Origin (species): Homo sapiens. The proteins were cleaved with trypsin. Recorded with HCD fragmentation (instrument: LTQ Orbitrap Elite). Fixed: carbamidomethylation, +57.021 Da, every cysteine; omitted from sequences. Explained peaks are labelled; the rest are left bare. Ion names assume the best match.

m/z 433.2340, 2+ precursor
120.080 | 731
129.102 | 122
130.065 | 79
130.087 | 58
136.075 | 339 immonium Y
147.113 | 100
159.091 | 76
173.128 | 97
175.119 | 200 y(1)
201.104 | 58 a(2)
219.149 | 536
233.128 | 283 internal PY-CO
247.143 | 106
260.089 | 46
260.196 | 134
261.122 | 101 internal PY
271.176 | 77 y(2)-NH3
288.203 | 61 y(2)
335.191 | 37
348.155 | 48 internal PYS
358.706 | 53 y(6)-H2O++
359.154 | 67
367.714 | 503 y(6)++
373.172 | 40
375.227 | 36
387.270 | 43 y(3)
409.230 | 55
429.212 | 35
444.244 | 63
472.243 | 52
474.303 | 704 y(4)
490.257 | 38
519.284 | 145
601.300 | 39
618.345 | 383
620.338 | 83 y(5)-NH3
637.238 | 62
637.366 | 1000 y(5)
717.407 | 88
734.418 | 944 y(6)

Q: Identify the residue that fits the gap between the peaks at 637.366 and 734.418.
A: gap=97.052; residue=proline (P); residue mass=97.053

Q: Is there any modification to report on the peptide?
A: None to report.

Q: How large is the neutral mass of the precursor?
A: 864.453 Da, the result of (m/z minus 1.00728) times 2.

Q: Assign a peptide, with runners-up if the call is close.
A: MPYSVIR
Reliability: 99%
Close rivals: nothing close